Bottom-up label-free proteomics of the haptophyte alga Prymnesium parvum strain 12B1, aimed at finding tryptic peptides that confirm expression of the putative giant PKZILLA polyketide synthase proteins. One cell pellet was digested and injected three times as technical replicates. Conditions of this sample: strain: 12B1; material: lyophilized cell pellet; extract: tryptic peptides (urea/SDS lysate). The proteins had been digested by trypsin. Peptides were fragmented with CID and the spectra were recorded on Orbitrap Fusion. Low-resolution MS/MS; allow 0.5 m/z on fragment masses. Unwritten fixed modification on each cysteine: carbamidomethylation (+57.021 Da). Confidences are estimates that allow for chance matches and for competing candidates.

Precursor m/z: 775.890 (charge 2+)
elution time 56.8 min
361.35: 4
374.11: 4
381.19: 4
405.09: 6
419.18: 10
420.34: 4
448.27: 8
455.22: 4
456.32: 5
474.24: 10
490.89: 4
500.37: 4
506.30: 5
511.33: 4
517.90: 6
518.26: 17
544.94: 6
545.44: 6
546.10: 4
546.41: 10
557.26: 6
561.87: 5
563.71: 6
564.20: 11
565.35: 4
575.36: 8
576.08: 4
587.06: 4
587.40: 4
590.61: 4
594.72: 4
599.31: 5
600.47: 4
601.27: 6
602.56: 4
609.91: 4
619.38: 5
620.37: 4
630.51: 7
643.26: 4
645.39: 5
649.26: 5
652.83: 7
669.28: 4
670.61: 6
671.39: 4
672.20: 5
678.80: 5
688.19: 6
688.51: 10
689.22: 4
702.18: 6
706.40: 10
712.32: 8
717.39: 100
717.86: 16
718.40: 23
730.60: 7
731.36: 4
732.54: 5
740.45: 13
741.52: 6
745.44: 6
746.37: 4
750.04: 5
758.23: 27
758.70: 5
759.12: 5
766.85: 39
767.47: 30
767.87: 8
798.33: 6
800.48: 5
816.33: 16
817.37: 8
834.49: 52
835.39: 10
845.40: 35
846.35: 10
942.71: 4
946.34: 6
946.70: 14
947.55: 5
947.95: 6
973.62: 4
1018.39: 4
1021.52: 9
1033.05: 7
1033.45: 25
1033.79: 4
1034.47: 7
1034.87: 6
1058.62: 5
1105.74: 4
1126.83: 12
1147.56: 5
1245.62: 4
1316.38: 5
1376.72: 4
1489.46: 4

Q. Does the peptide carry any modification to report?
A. No modifications to list.

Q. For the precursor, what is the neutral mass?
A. 1549.765 Da, calculated as (m/z − 1.00728) × 2.

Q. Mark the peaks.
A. 500.37 b5-H2O, 506.30 y4, 518.26 b5, 587.40 b6-H2O, 688.51 b7-H2O, 706.40 b7, 717.39 y6, 766.85 precursor-H2O++, 816.33 b8-H2O, 834.49 b8, 835.39 b8 isotope, 845.40 y7, 846.35 y7 isotope, 1033.45 y9, 1376.72 b13

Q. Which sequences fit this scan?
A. VFSALSTQPNTTER - 99%

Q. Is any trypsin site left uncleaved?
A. No.

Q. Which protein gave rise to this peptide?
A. Protein HGH1 homolog (AB1Y20_020434, A0AB34JY34), residues 92 to 105.

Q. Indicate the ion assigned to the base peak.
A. m/z 717.39 is due to y6, that is, the last 6 residues (PNTTER), charge 1+.

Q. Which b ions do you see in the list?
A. b5, b7, b8 and b13.